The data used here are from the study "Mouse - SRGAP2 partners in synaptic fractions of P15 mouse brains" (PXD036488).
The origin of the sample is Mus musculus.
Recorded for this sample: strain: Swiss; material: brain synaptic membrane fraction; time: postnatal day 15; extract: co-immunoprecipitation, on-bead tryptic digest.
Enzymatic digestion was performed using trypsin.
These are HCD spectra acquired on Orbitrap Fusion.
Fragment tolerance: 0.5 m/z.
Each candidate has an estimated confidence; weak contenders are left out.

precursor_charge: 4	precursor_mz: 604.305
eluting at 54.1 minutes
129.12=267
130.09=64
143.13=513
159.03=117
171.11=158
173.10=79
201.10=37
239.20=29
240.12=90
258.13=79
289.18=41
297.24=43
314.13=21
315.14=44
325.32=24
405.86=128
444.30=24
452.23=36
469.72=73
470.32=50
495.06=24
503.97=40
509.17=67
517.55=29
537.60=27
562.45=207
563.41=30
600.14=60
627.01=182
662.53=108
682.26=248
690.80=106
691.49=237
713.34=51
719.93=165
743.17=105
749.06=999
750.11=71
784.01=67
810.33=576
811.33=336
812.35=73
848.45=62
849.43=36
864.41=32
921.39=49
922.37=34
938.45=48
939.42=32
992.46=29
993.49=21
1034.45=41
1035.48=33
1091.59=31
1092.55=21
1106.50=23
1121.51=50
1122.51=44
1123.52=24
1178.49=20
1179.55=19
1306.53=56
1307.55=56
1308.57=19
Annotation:
- a2, 143.13
- imm(W), 159.03
- b2, 171.11
- b3-H2O, 240.12
- b3, 258.13
- y3, 289.18
- y8(2+), 405.86
- y4, 452.23
- y9(2+), 469.72
- y5, 509.17
- y11(2+), 562.45
- y12(2+), 627.01
- y13(2+), 662.53
- y14(2+), 690.80
- y7, 713.34
- y20(3+), 719.93
- y21(3+), 749.06
- y15(2+), 784.01
- y8, 810.33
- y8 13C, 811.33
- b8, 848.45
- b8 13C, 849.43
- y9-NH3, 921.39
- y9-NH3 13C, 922.37
- y9, 938.45
- y9 13C, 939.42
- b9, 1034.45
- b9 13C, 1035.48
- b10, 1091.59
- b10 13C, 1092.55
Match: GLSLSRFSWGAEGQKPGFGYGGR [99%]
Mods: none
Formula: C109H160N32O31
Calculated monoisotopic mass: 2413.1927 Da
Matched intensity: 69%
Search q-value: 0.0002